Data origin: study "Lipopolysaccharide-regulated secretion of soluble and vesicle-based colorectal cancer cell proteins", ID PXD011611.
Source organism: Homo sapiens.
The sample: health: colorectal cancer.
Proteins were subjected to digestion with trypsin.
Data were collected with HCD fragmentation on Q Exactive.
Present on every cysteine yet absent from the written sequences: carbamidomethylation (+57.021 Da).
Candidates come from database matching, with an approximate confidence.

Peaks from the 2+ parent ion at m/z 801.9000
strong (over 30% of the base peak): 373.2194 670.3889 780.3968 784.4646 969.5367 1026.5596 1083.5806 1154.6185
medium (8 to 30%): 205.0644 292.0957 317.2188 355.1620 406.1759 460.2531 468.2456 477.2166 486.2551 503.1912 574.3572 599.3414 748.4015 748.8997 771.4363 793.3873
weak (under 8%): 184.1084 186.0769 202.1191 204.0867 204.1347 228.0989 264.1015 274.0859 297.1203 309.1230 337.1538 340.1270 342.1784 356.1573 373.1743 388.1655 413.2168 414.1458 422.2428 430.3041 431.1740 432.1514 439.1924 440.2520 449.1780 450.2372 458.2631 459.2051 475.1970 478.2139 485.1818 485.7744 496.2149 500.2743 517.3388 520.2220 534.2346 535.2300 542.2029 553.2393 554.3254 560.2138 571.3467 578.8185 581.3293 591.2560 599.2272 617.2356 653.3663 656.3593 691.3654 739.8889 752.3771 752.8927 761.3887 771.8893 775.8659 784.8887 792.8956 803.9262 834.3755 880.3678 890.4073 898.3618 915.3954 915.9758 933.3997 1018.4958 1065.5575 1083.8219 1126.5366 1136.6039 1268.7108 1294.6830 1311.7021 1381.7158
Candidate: M[Oxidation]GSR[Deamidated]AGGPTTPLSPTR, probable
Modifications: oxidation on M1 and citrullination on R4
Molecular formula: C65H111N21O24S
Theoretical neutral mass: 1601.7832 Da
Share of listed intensity explained: 55%
Bonds covered: 10 of 15
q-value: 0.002
Organism: Homo sapiens
Residues the ladder does not order: M1-G2, P8-T9, P11-L12, P14-R16
Peak assignments: 373.2194 is y3, 460.2531 is y4, 670.3889 is y6, 771.4363 is y7, 969.5367 is y9, 1026.5596 is y10, 1083.5806 is y11, 1154.6185 is y12, 1311.7021 is y13, 656.3593 is y13++, 205.0644 is b2, 292.0957 is b3, 449.1780 is b4, 520.2220 is b5, 653.3663 is y6-NH3, 1136.6039 is y12-H2O, 1294.6830 is y13-NH3, 1381.7158 is y14-NH3, 228.0989 is b3-CH4SO, 274.0859 is b3-H2O, 431.1740 is b4-H2O, 432.1514 is b4-NH3, 503.1912 is b5-NH3, 560.2138 is b6-NH3, 617.2356 is b7-NH3, 915.3954 is b10-H2O, 264.1015 is a3, 792.8956 is parent-H2O++, 793.3873 is parent-NH3++